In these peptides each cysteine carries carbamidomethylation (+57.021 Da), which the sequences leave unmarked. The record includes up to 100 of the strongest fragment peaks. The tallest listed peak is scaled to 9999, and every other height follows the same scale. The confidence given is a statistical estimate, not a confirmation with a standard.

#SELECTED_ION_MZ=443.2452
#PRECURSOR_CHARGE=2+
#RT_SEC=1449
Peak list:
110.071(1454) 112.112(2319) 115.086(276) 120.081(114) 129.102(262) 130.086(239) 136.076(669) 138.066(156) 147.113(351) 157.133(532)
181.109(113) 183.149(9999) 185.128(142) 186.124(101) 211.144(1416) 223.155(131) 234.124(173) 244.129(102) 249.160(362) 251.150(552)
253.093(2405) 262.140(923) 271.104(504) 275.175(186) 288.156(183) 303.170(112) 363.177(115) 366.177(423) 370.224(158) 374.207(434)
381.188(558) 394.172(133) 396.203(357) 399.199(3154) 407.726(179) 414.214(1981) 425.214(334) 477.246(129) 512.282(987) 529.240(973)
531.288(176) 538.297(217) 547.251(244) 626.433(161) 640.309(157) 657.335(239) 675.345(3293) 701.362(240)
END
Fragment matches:
147.113 y1 +K
262.140 y2 +D
399.199 y3 +H
512.282 y4 +L
675.345 y5 +Y
211.144 b2 +(+26)-AI
374.207 b3 +Y
129.102 y1-H2O
130.086 y1-NH3
244.129 y2-H2O
381.188 y3-H2O
657.335 y5-H2O
183.149 a2
223.155 internal LH-CO
251.150 internal LH
253.093 internal HD
366.177 internal LHD
414.214 internal YLH
529.240 internal YLHD
110.071 H immonium
136.076 Y immonium
Proposed sequence: (+26)-AIYLHDK, probability 0.75

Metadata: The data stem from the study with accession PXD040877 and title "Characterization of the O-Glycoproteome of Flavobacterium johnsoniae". This sample is of Flavobacterium johnsoniae UW101 origin. Conditions of this sample: strain: UW101; extract: SDS-PAGE gel bands, trypsin digest. Digested with trypsin. The measurements were made on Orbitrap Fusion Lumos.